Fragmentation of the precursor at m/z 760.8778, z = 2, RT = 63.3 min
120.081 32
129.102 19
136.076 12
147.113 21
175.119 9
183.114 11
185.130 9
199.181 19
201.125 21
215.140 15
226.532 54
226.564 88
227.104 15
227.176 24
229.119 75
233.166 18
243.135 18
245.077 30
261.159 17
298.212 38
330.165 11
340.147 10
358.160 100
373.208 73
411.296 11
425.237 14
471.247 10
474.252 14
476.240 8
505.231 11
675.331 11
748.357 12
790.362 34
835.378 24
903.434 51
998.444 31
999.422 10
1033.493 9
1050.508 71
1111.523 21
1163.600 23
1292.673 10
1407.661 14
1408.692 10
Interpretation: IDELFLDNSTPEK (prob. 99%)
Modified residues: none
Elemental formula: C67H105N15O25
Bond coverage: 10 of 12
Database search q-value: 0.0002
Ions assigned: [(120.081, "Imm-F"), (129.102, "y1-H2O"), (147.113, "y1"), (201.125, "a2"), (215.140, "int EL-CO"), (227.104, "int PE"), (229.119, "b2"), (233.166, "int LF-CO"), (243.135, "int EL"), (245.077, "int DE"), (261.159, "int LF"), (330.165, "a3"), (340.147, "b3-H2O"), (358.160, "b3"), (373.208, "y3"), (471.247, "b4"), (474.252, "y4"), (505.231, "int DELF"), (675.331, "y6"), (790.362, "y7"), (903.434, "y8"), (1033.493, "y9-NH3"), (1050.508, "y9"), (1163.600, "y10"), (1407.661, "y12")]

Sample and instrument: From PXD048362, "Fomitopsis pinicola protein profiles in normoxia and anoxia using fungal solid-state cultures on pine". The specimen is from Fomitopsis pinicola. The protease used was trypsin. Source instrument: Orbitrap Exploris 480.